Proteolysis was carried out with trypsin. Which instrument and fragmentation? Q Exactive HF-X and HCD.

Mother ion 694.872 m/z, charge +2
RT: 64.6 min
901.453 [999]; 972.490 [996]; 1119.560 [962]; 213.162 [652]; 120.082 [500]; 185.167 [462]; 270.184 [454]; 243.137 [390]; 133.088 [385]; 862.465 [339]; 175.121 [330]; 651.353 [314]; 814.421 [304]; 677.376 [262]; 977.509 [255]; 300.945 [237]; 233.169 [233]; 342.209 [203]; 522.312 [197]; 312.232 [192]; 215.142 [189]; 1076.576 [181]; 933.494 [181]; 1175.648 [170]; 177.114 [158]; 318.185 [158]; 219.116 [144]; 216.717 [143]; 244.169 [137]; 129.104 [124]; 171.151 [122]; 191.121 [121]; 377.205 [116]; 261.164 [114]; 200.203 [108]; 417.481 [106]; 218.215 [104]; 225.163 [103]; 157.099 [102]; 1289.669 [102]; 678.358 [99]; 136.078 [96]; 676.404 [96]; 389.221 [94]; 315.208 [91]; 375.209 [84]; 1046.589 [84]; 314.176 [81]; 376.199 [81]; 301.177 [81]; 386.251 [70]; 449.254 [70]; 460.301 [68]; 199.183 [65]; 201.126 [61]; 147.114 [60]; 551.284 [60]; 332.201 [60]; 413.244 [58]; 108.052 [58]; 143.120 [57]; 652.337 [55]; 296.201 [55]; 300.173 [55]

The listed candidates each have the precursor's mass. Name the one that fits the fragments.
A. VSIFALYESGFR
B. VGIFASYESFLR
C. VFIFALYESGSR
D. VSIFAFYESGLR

Candidate B. Count of matched b and y ions: 2 for A, 10 for B, 2 for C and 2 for D.

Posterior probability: 0.99
Fragment matches:
y1: 175.121
y4: 522.312
y5: 651.353
y6: 814.421
y7: 901.453
y8: 972.490
y9: 1119.560
y11: 1289.669
b2: 157.099
b3: 270.184
y9-H2O²⁺: 551.284
a2: 129.104
FA-CO internal: 191.121
FA internal: 219.116
IF-CO internal: 233.169
IF internal: 261.164
GIF internal: 318.185
IFA internal: 332.201
GIFA internal: 389.221
Imm-F: 120.082
Imm-Y: 136.078